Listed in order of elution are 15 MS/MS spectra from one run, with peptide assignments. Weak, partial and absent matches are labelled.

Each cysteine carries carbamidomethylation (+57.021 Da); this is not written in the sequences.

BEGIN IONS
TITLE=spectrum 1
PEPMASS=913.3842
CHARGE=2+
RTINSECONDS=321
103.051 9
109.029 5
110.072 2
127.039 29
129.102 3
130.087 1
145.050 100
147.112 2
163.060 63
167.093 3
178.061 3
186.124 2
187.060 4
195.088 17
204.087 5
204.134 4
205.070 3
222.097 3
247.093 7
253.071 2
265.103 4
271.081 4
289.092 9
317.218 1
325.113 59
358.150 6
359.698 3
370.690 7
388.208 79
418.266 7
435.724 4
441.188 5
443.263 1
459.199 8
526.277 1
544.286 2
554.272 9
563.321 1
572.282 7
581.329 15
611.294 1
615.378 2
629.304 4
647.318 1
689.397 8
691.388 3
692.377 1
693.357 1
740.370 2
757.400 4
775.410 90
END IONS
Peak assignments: -
Hits: none found

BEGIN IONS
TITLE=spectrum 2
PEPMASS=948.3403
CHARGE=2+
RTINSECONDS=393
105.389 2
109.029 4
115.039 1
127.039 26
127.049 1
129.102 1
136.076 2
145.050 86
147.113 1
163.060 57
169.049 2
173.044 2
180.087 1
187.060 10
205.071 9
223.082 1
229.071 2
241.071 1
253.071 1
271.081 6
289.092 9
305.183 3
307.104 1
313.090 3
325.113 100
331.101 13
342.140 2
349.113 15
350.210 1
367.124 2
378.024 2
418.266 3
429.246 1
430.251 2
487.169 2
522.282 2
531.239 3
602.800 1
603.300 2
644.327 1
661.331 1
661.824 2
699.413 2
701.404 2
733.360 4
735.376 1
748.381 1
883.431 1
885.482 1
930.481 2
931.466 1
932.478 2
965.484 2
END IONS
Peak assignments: -
Hits: not identified

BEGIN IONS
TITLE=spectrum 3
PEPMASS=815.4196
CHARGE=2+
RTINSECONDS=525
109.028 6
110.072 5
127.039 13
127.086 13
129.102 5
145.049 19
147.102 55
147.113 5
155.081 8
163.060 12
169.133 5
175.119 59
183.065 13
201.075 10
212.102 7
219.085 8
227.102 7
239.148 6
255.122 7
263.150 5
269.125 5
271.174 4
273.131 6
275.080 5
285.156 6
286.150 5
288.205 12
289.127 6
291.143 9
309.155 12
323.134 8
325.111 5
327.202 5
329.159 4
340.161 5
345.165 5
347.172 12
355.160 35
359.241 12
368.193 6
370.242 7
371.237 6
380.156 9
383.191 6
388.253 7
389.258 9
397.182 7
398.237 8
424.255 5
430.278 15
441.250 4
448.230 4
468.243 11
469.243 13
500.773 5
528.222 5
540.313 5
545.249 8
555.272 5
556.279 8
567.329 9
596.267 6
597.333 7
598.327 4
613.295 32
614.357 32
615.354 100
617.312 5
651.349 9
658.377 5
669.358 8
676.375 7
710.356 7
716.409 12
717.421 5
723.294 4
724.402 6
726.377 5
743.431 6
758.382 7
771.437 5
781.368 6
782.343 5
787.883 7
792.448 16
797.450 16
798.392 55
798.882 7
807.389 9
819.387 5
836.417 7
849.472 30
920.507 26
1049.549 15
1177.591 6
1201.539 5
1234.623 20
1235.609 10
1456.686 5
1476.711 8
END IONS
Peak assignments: -
Hits: unknown

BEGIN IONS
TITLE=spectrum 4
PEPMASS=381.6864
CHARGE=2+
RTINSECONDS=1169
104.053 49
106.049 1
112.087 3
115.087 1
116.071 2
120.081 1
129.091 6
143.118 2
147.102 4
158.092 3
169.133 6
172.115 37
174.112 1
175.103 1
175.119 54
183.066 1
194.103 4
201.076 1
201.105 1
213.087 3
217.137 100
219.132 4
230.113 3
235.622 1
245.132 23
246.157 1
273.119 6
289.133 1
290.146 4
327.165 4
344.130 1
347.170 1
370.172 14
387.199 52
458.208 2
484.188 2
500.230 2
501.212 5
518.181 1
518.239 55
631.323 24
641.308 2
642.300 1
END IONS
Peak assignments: -
Hits: unassigned

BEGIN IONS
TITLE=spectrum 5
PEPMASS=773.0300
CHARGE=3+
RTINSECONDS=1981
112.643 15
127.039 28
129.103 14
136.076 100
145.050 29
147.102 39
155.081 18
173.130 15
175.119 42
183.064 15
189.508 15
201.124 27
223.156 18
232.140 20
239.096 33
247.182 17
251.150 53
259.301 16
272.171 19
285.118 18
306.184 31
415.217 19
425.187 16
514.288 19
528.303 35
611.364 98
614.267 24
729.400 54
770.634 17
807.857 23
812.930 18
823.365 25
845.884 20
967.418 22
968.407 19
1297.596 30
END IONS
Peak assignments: -
Hits: no peptide assigned

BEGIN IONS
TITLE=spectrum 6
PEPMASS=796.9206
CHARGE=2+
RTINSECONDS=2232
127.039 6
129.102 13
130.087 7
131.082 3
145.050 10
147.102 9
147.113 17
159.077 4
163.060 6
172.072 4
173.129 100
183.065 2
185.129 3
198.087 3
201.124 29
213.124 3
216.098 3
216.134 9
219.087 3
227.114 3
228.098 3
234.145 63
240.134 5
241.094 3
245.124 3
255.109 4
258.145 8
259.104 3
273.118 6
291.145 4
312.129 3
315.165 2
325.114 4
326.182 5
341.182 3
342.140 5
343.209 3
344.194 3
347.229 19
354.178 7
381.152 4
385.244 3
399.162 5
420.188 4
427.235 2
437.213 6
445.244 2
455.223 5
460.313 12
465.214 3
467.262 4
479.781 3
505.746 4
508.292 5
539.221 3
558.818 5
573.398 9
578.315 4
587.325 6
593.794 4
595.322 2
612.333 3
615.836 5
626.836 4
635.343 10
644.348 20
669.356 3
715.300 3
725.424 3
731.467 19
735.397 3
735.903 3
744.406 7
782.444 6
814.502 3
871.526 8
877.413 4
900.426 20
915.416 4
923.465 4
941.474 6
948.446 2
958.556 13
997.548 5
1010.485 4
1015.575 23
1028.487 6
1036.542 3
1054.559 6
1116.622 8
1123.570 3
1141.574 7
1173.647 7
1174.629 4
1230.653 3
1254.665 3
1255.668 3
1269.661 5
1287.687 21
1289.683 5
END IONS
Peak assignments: -
Hits: no confident match

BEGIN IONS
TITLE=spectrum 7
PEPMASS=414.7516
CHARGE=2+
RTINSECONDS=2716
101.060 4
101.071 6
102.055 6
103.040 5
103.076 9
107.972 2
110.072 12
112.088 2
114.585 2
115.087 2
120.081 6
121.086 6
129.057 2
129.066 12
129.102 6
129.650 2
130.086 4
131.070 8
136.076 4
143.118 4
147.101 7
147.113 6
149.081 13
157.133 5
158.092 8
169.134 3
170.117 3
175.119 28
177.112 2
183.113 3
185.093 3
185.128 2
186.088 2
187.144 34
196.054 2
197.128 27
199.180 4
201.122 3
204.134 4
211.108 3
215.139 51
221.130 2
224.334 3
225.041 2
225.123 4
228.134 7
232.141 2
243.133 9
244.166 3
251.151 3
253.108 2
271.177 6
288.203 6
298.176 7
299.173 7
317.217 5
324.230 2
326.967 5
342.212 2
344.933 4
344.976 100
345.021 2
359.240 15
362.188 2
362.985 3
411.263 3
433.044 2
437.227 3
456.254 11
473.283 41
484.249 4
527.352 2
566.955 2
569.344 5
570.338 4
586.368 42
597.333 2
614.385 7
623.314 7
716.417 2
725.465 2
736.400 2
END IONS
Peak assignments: 175.119 = y1, 288.203 = y2, 359.240 = y3, 473.283 = y4, 586.368 = y5, 243.133 = b2, 158.092 = y1-NH3, 271.177 = y2-NH3, 342.212 = y3-NH3, 456.254 = y4-NH3, 569.344 = y5-NH3, 225.123 = b2-H2O, 102.055 = a1, 215.139 = a2, 299.173 = int(LNA), 112.088 = imm(R-NH3)
Hits:
  EILNALR (fairly confident, 90%)

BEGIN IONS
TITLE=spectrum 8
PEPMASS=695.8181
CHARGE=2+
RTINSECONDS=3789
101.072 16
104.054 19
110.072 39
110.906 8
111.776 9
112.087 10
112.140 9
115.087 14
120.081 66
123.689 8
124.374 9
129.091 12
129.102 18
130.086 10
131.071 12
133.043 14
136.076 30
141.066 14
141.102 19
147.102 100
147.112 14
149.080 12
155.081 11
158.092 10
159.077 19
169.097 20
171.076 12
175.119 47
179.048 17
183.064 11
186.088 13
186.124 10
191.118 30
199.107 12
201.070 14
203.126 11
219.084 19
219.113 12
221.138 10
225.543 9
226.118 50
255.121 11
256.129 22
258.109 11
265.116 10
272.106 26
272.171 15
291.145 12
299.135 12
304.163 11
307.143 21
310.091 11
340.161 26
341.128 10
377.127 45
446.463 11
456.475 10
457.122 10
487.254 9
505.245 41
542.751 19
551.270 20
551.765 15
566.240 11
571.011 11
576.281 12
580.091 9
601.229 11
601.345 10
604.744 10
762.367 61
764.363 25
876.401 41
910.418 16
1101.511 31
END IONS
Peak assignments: -
Hits: unassigned

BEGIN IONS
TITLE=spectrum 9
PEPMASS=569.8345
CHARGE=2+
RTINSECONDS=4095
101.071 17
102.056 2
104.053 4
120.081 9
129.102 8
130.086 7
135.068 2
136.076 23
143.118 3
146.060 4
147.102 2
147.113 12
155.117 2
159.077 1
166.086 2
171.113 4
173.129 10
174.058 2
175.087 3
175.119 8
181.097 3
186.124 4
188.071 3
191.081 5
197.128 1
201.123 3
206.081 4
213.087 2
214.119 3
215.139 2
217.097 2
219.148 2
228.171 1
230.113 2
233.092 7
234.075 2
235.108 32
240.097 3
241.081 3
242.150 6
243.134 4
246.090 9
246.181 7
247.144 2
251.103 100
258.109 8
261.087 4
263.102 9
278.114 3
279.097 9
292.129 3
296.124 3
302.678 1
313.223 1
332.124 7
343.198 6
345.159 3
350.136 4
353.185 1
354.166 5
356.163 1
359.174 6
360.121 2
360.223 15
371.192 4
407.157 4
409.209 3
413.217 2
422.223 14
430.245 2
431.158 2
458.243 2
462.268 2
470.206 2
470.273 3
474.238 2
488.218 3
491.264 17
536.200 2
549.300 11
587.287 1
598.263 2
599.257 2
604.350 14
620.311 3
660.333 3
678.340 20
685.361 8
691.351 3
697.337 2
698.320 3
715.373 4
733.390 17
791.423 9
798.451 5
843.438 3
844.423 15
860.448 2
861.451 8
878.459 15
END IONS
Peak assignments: 175.119 = y1, 470.273 = y4, 685.361 = y7, 798.451 = y8, 171.113 = b2, 242.150 = b3, 143.118 = a2
Hits:
  GLAVLGSAPPTR (leaning, 65%)
Probably co-isolated: DYQELMNVK, charge 2, m/z 570.28; its peaks: 147.113 = y1, 246.181 = y2, 279.097 = b2, 360.223 = y3, 407.157 = b3, 491.264 = y4, 536.200 = b4, 604.350 = y5, 733.390 = y6, 861.451 = y7

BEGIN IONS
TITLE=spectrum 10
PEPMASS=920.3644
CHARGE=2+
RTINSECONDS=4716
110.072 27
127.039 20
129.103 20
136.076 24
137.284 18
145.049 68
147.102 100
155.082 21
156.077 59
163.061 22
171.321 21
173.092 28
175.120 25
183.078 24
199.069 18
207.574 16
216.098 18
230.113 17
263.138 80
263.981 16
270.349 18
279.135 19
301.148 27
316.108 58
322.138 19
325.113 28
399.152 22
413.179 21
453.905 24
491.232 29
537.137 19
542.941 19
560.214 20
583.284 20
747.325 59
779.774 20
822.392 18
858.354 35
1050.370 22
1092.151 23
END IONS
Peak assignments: -
Hits: unidentified

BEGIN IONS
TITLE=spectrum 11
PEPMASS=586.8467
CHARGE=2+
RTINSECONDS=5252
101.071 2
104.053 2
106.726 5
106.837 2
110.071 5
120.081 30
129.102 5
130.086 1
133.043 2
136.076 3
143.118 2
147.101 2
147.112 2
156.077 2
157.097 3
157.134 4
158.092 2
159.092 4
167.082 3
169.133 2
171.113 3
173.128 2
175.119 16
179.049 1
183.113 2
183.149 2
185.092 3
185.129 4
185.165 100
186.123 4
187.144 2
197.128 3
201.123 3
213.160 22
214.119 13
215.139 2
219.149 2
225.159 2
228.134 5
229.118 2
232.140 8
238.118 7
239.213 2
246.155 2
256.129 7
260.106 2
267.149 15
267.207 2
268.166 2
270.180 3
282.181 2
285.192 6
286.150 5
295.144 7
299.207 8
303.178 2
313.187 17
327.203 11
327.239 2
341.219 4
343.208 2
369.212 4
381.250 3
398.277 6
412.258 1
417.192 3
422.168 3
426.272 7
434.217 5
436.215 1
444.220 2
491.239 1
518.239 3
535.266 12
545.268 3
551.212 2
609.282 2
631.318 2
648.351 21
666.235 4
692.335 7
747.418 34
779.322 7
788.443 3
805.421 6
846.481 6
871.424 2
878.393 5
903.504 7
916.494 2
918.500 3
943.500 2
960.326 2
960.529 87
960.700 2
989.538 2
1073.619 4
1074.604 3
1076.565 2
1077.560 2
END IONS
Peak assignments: 175.119 = y1, 303.178 = y2, 434.217 = y3, 535.266 = y4, 648.351 = y5, 747.418 = y6, 846.481 = y7, 903.504 = y8, 960.529 = y9, 1073.619 = y10, 213.160 = b2, 270.180 = b3, 327.203 = b4, 426.272 = b5, 158.092 = y1-NH3, 286.150 = y2-NH3, 417.192 = y3-NH3, 518.239 = y4-NH3, 631.318 = y5-NH3, 943.500 = y9-NH3, 185.165 = a2, 299.207 = a4, 398.277 = a5, 129.102 = int(GV-CO), 143.118 = int(IG-CO), 157.097 = int(GV), 171.113 = int(IG), 187.144 = int(IT-CO), 197.128 = int(IT-H2O), 214.119 = int(GGV), 215.139 = int(IT), 228.134 = int(IGG), 260.106 = int(MQ), 313.187 = int(GGVV), 101.071 = imm(Q), 104.053 = imm(M)
Hits:
  VIGGVVITMQR (fairly confident, 90%)

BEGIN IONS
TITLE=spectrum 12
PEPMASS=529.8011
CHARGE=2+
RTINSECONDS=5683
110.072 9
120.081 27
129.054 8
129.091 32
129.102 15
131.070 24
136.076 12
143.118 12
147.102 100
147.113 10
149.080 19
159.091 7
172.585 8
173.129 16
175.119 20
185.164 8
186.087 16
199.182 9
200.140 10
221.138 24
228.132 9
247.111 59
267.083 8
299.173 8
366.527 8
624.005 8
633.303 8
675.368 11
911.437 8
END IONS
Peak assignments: -
Hits: none found

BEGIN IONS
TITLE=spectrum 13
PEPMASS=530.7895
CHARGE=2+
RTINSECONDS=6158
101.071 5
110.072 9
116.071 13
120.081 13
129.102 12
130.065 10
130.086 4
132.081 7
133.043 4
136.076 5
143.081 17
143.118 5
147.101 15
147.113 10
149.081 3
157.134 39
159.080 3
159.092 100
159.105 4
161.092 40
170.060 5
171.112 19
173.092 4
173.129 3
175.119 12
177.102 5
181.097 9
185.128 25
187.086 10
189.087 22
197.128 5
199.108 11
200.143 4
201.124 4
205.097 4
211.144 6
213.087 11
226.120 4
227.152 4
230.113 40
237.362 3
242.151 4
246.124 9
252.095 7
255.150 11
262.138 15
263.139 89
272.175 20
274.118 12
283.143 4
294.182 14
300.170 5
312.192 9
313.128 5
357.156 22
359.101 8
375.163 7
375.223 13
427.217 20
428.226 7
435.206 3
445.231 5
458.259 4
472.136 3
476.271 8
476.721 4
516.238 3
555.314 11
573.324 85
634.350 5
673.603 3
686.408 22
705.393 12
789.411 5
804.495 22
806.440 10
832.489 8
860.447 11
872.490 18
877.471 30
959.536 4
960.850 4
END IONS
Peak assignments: -
Hits: no reliable match

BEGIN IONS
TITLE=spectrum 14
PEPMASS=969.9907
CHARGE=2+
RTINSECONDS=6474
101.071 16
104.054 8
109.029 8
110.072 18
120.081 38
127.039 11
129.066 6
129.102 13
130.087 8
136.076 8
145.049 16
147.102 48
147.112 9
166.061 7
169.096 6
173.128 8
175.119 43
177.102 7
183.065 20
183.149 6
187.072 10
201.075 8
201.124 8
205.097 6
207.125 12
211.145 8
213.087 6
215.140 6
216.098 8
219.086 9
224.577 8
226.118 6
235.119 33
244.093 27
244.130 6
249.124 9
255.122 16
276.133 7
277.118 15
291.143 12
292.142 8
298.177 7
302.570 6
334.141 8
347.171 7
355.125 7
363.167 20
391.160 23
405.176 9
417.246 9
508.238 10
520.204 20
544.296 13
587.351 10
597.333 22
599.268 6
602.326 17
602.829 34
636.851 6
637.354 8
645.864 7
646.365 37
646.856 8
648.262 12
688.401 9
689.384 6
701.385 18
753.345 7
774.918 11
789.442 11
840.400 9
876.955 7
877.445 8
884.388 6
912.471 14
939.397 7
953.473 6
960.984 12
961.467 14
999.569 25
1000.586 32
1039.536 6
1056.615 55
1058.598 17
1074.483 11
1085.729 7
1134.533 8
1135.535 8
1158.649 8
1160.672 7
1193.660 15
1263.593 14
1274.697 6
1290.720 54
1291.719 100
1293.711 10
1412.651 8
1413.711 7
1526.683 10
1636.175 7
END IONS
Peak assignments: -
Hits: not identified

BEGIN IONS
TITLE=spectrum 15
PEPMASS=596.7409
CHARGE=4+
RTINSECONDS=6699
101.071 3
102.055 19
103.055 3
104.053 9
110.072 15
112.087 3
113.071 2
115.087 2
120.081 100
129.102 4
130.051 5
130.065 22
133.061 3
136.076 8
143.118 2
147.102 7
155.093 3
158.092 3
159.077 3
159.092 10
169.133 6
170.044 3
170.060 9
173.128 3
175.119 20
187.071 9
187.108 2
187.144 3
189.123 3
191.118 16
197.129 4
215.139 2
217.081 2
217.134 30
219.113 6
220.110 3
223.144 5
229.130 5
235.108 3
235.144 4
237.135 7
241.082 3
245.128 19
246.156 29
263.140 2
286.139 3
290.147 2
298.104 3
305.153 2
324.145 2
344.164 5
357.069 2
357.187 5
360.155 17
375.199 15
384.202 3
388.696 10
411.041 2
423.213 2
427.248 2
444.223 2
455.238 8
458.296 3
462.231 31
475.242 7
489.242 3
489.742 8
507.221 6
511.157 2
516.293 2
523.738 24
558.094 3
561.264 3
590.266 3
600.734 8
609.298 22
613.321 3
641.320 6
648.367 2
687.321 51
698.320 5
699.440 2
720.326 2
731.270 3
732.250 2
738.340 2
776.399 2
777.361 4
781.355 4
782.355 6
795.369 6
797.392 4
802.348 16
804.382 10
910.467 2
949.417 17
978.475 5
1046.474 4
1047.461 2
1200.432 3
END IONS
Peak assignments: -
Hits: no reliable match
Some peaks fit a peptide that may have been co-isolated: FPFDPDNWR, charge 2, m/z 597.27; its peaks: 175.119 = y1, 245.128 = b2, 475.242 = y3, 507.221 = b4, 590.266 = y4, 687.321 = y5, 802.348 = y6, 949.417 = y7, 1046.474 = y8

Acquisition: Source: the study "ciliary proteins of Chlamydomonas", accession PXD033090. The specimen is from Chlamydomonas reinhardtii. Experimental condition: strain: 21gr (CC-1690, mt+); genotype: wild type; material: cilia. Proteins were subjected to digestion with trypsin. The peptide ions were fragmented by HCD; the mass spectrometer was Q Exactive HF.